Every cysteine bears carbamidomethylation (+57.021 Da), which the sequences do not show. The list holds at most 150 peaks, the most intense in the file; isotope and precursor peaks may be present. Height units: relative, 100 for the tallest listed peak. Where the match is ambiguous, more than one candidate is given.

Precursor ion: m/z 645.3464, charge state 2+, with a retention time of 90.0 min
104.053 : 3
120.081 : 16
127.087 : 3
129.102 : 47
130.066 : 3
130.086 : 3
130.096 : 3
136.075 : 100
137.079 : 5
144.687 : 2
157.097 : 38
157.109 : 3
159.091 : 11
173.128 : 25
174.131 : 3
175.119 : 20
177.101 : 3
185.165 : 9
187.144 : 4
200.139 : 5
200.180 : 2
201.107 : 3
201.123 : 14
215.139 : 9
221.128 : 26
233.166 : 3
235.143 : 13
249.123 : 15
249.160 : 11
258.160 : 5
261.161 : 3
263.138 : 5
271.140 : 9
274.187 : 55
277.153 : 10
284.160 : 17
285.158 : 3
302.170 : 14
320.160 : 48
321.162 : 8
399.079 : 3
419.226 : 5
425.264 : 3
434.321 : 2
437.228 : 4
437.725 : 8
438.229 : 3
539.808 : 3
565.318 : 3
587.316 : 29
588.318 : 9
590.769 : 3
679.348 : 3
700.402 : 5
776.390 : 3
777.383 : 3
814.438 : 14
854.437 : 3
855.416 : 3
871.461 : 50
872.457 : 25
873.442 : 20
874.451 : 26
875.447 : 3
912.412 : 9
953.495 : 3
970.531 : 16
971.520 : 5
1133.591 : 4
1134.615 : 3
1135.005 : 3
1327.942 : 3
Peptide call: (carb)-IYVGNLPTDVR (confidence 0.99)
PTMs: carbamylation on the N-terminus | Error: +0.5 ppm | Backbone bonds with an ion: 8 of 10 | Residues whose order the peaks leave open: P7-D9
Peaks accounted for: 175.12 y1+ +R, 274.19 y2+ +V, 587.32 y5+ +PTD, 700.40 y6+ +L, 814.44 y7+ +N, 871.46 y8+ +G, 970.53 y9+ +V, 1133.59 y10+ +Y, 157.10 b1+ +(carb)-I, 320.16 b2+ +Y, 419.23 b3+ +V, 157.11 y1-H2O+, 285.16 y5-H2O++, 854.44 y8-NH3+, 953.50 y9-NH3+, 129.10 a1+, 235.14 int YV-CO, 263.14 int YV, 271.14 int VGN, 136.08 Imm-Y, 137.08 Imm-Y isotope, 321.16 b2+ isotope, 588.32 y5+ isotope, 872.46 y8+ isotope

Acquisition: Sample from Homo sapiens. Conditions of this sample: material: cultured cells; fraction: HILIC fraction 8. The digestion used trypsin. Peptides were fragmented with HCD.